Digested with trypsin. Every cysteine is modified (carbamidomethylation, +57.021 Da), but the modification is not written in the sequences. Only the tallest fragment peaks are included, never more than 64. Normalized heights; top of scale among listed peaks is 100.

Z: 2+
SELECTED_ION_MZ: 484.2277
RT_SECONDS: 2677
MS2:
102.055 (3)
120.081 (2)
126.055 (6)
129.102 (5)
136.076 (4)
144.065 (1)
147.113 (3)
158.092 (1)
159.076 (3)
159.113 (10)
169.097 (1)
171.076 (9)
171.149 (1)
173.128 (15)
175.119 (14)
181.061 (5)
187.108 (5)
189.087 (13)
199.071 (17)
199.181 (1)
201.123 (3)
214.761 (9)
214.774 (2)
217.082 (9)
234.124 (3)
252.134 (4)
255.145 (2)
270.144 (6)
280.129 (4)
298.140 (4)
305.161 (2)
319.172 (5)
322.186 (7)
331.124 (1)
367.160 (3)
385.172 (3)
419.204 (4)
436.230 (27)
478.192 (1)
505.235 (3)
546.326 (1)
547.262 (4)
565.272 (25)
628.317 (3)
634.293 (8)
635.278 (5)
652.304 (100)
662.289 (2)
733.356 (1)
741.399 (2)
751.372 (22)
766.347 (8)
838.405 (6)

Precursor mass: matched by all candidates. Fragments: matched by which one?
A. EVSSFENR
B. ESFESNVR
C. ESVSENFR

ESVSENFR, labeled C. How many b and y ions match? 4 for A, 4 for B and 8 for C.

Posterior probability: 0.99
Assignments: y1 +R = 175.119; y2 +F = 322.186; y3 +N = 436.230; y4 +E = 565.272; y5 +S = 652.304; y6 +V = 751.372; y7 +S = 838.405; b2 +ES = 217.082; y1-NH3 = 158.092; y2-NH3 = 305.161; y3-NH3 = 419.204; y4-H2O = 547.262; y5-H2O = 634.293; y5-NH3 = 635.278; y6-H2O = 733.356; b2-H2O = 199.071; b3-H2O = 298.140; b4-H2O = 385.172; a1 = 102.055; a2 = 189.087; int. SV-CO = 159.113; int. SV-H2O = 169.097; int. SV = 187.108; int. SEN = 331.124; int. SENF = 478.192; immonium F = 120.081